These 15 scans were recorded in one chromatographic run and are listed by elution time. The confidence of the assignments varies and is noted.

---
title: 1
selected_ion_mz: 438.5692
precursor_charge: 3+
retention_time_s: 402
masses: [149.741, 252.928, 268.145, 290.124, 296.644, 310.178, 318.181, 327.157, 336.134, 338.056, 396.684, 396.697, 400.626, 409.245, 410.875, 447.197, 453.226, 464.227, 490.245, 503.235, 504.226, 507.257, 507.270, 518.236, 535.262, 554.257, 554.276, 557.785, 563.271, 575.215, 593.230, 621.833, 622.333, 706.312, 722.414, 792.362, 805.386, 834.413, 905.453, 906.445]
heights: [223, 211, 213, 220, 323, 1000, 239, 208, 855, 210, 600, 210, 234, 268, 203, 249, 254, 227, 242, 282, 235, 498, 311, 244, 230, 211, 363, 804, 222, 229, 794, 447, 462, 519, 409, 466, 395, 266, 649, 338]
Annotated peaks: 310.18 is y2 +YK, 409.25 is y3 +V, 722.41 is y6 +AEI, 507.26 is y9 2+ +D[Dehydrated]HG, 557.79 is y10 2+ +T, 621.83 is y11 2+ +K, 535.26 is b5, 296.64 is b6 2+ +G, 792.36 is b8 +AE, 396.68 is b8 2+, 905.45 is b9 +I, 453.23 is b9 2+, 518.24 is b5-NH3, 507.27 is a5, 464.23 is int(KTD[Dehydrated]H), 622.33 is y11 2+ isotope
Rank 1: AKTD[Dehydrated]HGAEIVYK 55%; or AKT[Dehydrated]DHGAEIVYK 30%
The doubt is over which residue is modified.

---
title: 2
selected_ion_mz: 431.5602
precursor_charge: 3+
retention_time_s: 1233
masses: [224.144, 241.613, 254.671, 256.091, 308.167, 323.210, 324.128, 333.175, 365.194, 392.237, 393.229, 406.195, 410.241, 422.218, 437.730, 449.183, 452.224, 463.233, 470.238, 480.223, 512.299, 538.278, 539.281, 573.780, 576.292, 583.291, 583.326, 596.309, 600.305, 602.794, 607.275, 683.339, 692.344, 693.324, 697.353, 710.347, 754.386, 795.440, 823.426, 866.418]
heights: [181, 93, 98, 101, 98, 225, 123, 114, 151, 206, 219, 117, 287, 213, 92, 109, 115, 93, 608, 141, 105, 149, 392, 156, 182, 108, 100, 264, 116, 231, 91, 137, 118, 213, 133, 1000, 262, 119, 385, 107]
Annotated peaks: 333.18 is y3 +ADK, 470.24 is y4 +H, 583.33 is y5 +I, 697.35 is y6 +N, 754.39 is y7 +G, 410.24 is b4, 539.28 is b5 +E, 596.31 is b6 +G, 710.35 is b7 +N, 823.43 is b8 +I, 573.78 is b11 2+ +HAD, 452.22 is y4-H2O, 323.21 is b3-H2O, 392.24 is b4-H2O, 692.34 is b7-H2O, 693.32 is b7-NH3, 795.44 is a8, 256.09 is int(S[Dehydrated]EG), 324.13 is int(HAD), 365.19 is int(NIH), 422.22 is int(GNIH)
Rank 1: QLVS[Dehydrated]EGNIHADK 50%; or QLVSE[Dehydrated]GNIHADK 40%
The doubt is over which residue is modified.

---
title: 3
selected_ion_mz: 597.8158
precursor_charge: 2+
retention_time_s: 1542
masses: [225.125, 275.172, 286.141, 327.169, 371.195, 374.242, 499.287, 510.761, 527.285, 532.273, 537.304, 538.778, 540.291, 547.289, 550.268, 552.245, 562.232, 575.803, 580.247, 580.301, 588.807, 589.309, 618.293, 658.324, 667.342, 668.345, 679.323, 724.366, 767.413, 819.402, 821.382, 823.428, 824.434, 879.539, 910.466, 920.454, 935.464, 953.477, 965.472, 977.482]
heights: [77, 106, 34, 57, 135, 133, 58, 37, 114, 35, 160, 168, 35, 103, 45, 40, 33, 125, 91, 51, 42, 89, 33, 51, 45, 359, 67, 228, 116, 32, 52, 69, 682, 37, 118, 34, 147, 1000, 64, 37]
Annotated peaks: 667.34 is y7, 724.37 is y8 +G, 823.43 is y9 +V, 910.47 is y10 +S, 977.48 is b11, 510.76 is y11-H2O 2+, 588.81 is prec-H2O 2+
Rank 1: VGQSVGGAFSSAK 85%
Modifications: none; Chemical formula: C51H83N15O18; Order not fixed by the main ion series: V1-Q3, G7-S11, A12-K13

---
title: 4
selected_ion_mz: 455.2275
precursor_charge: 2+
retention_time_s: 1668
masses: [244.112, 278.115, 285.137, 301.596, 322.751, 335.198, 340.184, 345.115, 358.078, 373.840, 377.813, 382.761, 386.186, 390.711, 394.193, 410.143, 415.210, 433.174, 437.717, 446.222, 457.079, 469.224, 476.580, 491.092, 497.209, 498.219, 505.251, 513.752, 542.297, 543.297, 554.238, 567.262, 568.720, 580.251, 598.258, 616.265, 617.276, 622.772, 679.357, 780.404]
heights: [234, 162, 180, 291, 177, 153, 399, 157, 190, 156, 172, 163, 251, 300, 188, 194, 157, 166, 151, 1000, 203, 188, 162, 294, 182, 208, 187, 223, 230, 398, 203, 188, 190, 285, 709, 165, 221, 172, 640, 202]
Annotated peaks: 542.30 is y4, 679.36 is y5 +H, 340.18 is y5 2+, 780.40 is y6 +T, 390.71 is y6 2+, 616.27 is b5, 497.21 is b4-H2O, 598.26 is b5-H2O, 446.22 is prec-H2O 2+
Rank 1: ETHFTFK 95%
Modifications: none; Chemical formula: C43H60N10O12; Order not fixed by the main ion series: F4-T5, F6-K7

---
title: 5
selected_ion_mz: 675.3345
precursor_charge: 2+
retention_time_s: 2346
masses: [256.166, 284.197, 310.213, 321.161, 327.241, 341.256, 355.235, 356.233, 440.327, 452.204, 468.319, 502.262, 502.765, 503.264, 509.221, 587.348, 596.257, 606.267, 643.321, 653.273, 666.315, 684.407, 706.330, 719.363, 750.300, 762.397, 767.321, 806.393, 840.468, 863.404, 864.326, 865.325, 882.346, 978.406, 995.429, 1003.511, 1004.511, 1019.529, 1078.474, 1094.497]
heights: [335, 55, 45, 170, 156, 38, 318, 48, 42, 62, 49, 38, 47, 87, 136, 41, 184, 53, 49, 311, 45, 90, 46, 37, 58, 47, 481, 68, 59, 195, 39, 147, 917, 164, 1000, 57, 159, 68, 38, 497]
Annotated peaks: 321.16 is y2 +C[Propionamide]K, 452.20 is y3 +M, 509.22 is y4 +G, 596.26 is y5 +S, 653.27 is y6 +G, 767.32 is y7 +N, 882.35 is y8 +D, 995.43 is y9 +I, 1094.50 is y10 +V, 256.17 is b3 +AAL, 355.24 is b4 +V, 468.32 is b5 +I, 750.30 is y7-NH3, 864.33 is y8-H2O, 865.33 is y8-NH3, 978.41 is y9-NH3, 327.24 is a4, 440.33 is a5, 284.20 is int(ALV)
Rank 1: AALVIDNGSGMC[Propionamide]K 99%
Modifications: propionamide on C12; Chemical formula: C55H96N16O19S2; Order not fixed by the main ion series: A1-L3, C12-K13

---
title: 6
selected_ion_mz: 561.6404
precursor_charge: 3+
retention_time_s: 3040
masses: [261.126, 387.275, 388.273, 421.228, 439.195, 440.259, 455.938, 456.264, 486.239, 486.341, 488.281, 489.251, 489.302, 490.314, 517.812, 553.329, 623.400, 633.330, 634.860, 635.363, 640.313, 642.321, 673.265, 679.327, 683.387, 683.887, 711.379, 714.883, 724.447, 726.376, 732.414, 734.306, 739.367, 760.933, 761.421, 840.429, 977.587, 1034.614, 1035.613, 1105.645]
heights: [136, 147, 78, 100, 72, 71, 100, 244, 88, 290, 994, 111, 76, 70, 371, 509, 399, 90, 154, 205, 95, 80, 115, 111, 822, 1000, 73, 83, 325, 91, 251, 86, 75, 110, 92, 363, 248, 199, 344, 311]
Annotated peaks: 387.28 is y3 +IVR, 486.34 is y4 +V, 623.40 is y5 +H, 724.45 is y6 +T, 977.59 is y9 +PGV, 489.30 is y9 2+, 1034.61 is y10 +G, 517.81 is y10 2+, 1105.65 is y11 +A, 553.33 is y11 2+, 634.86 is y12 2+ +Y, 683.39 is y13 2+ +P, 488.28 is y14 3+ +P, 261.13 is int(PY), 486.24 is int(PPYAG), 635.36 is y12 2+ isotope, 683.89 is y13 2+ isotope
Rank 1: YGPPYAGPGVTHVIVR 99%
Modifications: none; Chemical formula: C79H119N21O20; Order not fixed by the main ion series: Y1-G2, P8-V10, I14-R16

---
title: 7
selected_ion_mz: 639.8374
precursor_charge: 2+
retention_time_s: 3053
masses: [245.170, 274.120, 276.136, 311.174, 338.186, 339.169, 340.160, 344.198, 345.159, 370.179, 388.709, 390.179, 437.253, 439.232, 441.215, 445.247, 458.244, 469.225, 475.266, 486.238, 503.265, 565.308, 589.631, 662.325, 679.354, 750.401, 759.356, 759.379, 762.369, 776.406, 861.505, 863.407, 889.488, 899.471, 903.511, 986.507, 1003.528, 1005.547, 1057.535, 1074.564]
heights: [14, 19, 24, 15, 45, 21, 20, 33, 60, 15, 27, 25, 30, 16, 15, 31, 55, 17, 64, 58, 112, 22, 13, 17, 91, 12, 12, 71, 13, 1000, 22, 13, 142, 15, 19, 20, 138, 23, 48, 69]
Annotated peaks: 338.19 is y2 +YR, 437.25 is y3 +V, 565.31 is y4 +Q, 679.35 is y5 +N, 776.41 is y6 +P, 388.71 is y6 2+, 889.49 is y7 +L, 445.25 is y7 2+, 1003.53 is y8 +N, 1074.56 is y9 +A, 276.14 is b3 +GFA, 390.18 is b4 +N, 503.27 is b5 +L, 662.33 is y5-NH3, 759.38 is y6-NH3, 986.51 is y8-NH3, 1057.54 is y9-NH3, 486.24 is b5-NH3, 475.27 is a5, 340.16 is int(PNQ), 439.23 is int(NLPN)
Rank 1: GFANLPNQVYR 99%
Modifications: none; Chemical formula: C58H87N17O16; Order not fixed by the main ion series: G1-F2, Y10-R11

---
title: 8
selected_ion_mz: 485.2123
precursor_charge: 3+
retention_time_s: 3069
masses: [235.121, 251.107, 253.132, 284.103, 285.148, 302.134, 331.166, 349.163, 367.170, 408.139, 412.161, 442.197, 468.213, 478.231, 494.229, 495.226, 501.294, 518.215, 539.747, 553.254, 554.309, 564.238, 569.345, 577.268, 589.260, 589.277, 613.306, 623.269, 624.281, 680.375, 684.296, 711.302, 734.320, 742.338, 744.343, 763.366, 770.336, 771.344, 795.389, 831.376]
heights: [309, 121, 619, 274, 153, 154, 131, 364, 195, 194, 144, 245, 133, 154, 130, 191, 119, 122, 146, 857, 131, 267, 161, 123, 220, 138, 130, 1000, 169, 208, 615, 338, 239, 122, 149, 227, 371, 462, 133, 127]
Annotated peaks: 253.13 is y2 +PH, 367.17 is y3 +N, 553.25 is y4 +W, 684.30 is y5 +M, 831.38 is y6 +F, 331.17 is b3 +SKD, 494.23 is b4 +Y, 623.27 is b5 +E, 770.34 is b6 +F, 235.12 is y2-H2O, 349.16 is y3-H2O, 442.20 is b7-H2O 2+
Rank 1: SKDYEFMWNPH 99%
Modifications: none; Chemical formula: C67H88N16O19S; Order not fixed by the main ion series: S1-D3, P10-H11

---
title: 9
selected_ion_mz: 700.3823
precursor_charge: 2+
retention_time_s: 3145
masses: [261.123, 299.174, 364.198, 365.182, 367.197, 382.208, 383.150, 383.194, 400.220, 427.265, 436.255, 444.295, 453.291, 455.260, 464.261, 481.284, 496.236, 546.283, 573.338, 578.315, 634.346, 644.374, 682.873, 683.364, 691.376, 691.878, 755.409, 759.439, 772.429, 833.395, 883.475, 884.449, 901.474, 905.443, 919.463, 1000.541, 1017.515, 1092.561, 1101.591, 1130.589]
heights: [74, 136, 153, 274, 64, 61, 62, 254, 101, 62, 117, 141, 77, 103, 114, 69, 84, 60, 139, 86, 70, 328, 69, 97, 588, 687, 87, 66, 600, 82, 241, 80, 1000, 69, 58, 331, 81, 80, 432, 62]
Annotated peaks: 444.30 is y4, 573.34 is y5 +E, 644.37 is y6 +A, 772.43 is y7 +Q, 901.47 is y8 +E, 1000.54 is y9 +V, 1101.59 is y10 +T, 299.17 is b3 +QGL, 400.22 is b4 +T, 427.27 is y4-NH3, 755.41 is y7-NH3, 883.48 is y8-H2O, 884.45 is y8-NH3, 382.21 is b4-H2O, 383.19 is b4-NH3, 481.28 is b5-H2O, 691.38 is prec-H2O 2+, 691.88 is prec-NH3 2+
Rank 1: QGLTVEQAEAVVR 99%
Modifications: none; Chemical formula: C59H102N18O21; Order not fixed by the main ion series: Q1-L3, A10-R13

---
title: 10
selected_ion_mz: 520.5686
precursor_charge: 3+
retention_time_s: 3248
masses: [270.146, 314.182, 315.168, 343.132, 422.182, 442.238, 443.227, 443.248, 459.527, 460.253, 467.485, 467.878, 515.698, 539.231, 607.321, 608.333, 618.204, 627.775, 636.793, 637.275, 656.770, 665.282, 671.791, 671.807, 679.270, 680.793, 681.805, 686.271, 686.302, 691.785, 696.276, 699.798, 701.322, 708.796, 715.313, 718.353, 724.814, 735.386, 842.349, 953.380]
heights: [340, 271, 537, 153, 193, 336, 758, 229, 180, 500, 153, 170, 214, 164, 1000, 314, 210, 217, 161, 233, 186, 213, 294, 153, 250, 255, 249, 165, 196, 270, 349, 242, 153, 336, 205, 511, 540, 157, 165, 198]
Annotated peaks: 460.25 is y4, 607.32 is y5 +F, 735.39 is y6 +Q, 696.28 is b6, 953.38 is b8 +EQ, 314.18 is y3-H2O, 315.17 is y3-NH3, 442.24 is y4-H2O, 443.23 is y4-NH3, 718.35 is y6-NH3, 627.78 is y10-H2O 2+, 270.15 is b3-H2O
Rank 1: ISSLLEEQFQQGK plus an iron(III) ion in place of three protons (+52.911 Da), site not determined 40%

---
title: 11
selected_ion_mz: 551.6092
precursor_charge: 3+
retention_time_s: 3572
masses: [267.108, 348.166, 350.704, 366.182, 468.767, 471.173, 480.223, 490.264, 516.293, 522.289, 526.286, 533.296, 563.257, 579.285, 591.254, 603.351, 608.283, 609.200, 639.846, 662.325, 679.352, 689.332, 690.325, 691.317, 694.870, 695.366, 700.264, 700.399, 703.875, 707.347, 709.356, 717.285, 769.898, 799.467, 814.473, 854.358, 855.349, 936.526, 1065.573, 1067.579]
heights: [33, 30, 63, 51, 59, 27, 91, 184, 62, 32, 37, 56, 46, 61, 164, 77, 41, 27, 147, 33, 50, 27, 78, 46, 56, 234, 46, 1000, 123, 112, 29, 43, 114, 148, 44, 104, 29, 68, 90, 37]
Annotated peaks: 490.26 is y4, 603.35 is y5 +L, 700.40 is y6 +P, 350.70 is y6 2+, 799.47 is y7 +V, 936.53 is y8 +H, 468.77 is y8 2+, 1065.57 is y9 +E, 533.30 is y9 2+, 639.85 is y11 2+ +NV, 703.88 is y12 2+ +Q, 717.29 is b6, 854.36 is b7 +H, 694.87 is y12-H2O 2+, 695.37 is y12-NH3 2+, 471.17 is b4-H2O, 700.26 is b6-NH3, 267.11 is int(EH), 348.17 is int(VEH-H2O), 366.18 is int(VEH), 480.22 is int(NVEH), 526.29 is int(PLSLD)
Rank 1: N[Deamidated]MQNVEHVPLSLDR 90%
Modifications: deamidation on N1; Chemical formula: C69H113N21O24S; Order not fixed by the main ion series: N1-M2, N4-V5, S11-R14

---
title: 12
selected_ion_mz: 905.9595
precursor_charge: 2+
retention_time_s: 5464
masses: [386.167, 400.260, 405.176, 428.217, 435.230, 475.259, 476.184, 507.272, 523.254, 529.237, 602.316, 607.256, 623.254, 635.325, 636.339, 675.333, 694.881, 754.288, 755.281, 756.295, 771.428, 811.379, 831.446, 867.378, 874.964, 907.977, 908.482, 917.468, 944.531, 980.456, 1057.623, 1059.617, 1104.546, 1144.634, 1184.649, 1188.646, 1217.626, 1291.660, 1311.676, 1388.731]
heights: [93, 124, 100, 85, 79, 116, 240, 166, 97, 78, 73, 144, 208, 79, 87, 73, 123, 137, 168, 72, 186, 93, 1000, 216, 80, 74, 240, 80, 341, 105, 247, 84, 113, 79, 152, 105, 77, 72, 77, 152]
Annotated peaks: 507.27 is y4, 635.33 is y6 +GA, 831.45 is y8 +PV, 944.53 is y9 +L, 1057.62 is y10 +I, 1188.65 is y11 +M, 476.18 is b4, 623.25 is b5 +F, 754.29 is b6 +M, 867.38 is b7 +I, 980.46 is b8 +L, 1311.68 is b13-CH4SO, 405.18 is int(QEF)
Rank 1: AM[Oxidation]QEFMILPVGAANFR 90%
Modifications: oxidation on M2; Chemical formula: C81H127N21O22S2; Order not fixed by the main ion series: A1-E4, P9-V10, G11-A12, A13-R16

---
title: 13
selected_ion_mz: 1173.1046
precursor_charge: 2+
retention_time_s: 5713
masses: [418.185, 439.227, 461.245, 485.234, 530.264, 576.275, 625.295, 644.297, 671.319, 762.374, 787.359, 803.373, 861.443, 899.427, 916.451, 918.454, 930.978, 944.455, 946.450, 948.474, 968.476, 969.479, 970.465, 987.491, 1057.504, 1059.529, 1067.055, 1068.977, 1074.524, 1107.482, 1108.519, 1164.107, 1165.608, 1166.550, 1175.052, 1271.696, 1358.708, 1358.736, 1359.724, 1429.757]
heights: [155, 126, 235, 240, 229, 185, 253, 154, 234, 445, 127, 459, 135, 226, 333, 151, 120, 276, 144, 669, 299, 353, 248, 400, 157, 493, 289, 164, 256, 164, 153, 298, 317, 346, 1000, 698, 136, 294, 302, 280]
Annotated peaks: 461.25 is y4, 576.28 is y5 +D, 762.37 is y7 +SV, 861.44 is y8 +V, 948.47 is y9 +S, 1271.70 is y12 +PLL, 1358.74 is y13 +S, 1429.76 is y14 +A, 803.37 is b7, 916.45 is b8 +L, 987.49 is b9 +A, 1074.52 is b10 +S, 485.23 is b5-H2O, 671.32 is b6-H2O, 899.43 is b8-NH3, 969.48 is b9-H2O, 970.47 is b9-NH3, 1057.50 is b10-NH3, 1164.11 is prec-H2O 2+
Rank 1: NVTSTWNLASPLLSVSVDGTQR 90%
Modifications: none; Chemical formula: C101H165N29O35; Order not fixed by the main ion series: N1-N7, P11-L13, S16-V17, G19-R22

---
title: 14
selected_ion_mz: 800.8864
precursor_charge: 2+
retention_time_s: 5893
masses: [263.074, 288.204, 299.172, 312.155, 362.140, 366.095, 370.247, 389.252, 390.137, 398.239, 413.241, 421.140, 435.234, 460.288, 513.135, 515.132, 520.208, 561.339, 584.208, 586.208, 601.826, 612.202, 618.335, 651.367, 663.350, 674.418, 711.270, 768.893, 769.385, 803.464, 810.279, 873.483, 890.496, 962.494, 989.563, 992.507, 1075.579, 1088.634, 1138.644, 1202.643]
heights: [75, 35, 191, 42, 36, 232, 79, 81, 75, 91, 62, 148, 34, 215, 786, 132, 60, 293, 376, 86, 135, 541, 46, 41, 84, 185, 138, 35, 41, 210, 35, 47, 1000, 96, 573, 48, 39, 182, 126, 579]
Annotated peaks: 288.20 is y2 +IR, 389.25 is y3 +T, 460.29 is y4 +A, 561.34 is y5 +T, 674.42 is y6 +L, 803.46 is y7 +E, 890.50 is y8 +S, 989.56 is y9 +V, 1088.63 is y10 +V, 618.34 is y11 2+ +M[Oxidation], 366.10 is b3 +C[Trioxidation]VD, 513.14 is b4 +M[Oxidation], 612.20 is b5 +V, 711.27 is b6 +V, 584.21 is a5, 362.14 is int(VDM[Oxidation])
Rank 1: C[Trioxidation]VDM[Oxidation]VVSELTATIR 85%
Modifications: trioxidation on C1 and oxidation on M4; Chemical formula: C64H113N17O26S2; Order not fixed by the main ion series: C1-D3, I13-R14

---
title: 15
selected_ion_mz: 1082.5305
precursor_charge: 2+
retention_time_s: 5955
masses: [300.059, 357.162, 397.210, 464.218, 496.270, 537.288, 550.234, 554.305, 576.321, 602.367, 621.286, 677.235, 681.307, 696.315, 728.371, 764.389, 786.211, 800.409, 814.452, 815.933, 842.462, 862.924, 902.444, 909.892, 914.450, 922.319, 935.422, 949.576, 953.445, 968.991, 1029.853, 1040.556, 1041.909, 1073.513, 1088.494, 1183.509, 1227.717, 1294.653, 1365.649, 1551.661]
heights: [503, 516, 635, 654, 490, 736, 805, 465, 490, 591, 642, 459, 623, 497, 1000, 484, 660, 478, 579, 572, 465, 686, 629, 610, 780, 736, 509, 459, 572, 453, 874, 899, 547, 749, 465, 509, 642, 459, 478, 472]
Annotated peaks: 728.37 is y6, 1040.56 is y10, 1365.65 is b13, 1073.51 is prec-H2O 2+
Rank 1: AC[Propionamide]FLDSMATLGLAAYGYGIR 45%

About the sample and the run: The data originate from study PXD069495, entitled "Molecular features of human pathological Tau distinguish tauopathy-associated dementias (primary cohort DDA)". The material is from Homo sapiens. Sample conditions: material: cerebral cortex; clinical group: Alzheimer disease; extract: sarkosyl-insoluble fraction. Protease: trypsin. Data acquired on timsTOF Pro.